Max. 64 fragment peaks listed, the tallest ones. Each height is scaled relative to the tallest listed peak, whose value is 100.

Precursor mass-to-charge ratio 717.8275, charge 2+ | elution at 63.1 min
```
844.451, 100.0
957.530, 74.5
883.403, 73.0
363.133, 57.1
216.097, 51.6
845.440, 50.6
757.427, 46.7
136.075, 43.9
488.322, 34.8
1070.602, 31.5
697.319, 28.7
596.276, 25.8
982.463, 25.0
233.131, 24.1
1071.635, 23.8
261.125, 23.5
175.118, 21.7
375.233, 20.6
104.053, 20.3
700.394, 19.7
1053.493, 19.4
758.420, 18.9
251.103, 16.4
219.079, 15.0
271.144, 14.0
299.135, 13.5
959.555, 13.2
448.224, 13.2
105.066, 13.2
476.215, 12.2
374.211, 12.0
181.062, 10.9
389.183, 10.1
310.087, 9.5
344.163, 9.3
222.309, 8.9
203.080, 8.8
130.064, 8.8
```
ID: YSMAVWTGYSNR
Probability correct: 95%
Mods: none; Monoisotopic mass: 1433.6398 Da; Precursor error: +0.5 ppm; Share of listed intensity explained: 28%; Cleavages seen: 7 of 11; Source protein: Penicillin-binding protein 1A (ponA, Q04707); Precursor neutral mass: 1433.640 Da; Order taken from the database: Y1-S2, G8-N11
Explained peaks:
* 175.118 = y1
* 596.276 = y5
* 697.319 = y6
* 883.403 = y7
* 982.463 = y8
* 1053.493 = y9
* 251.103 = b2
* 389.183 = SMAV internal
* 104.053 = immonium M
* 136.075 = immonium Y
Likely also present: SQM[+15.9949]ILSGPDILSR, 2+, precursor 716.88. Ions: b2 216.097, b3 363.133, y3 375.233, b4 476.215, y6 700.394, y8 844.451, y9 957.530

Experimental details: The origin of the sample is Streptococcus pneumoniae TIGR4. Experimental condition: strain: TIGR4; material: purified 70S ribosome; genotype: wild type; extract: in-gel trypsin digest, three gel slices. The sample was digested using trypsin. Mass spectrometer: Q Exactive HF.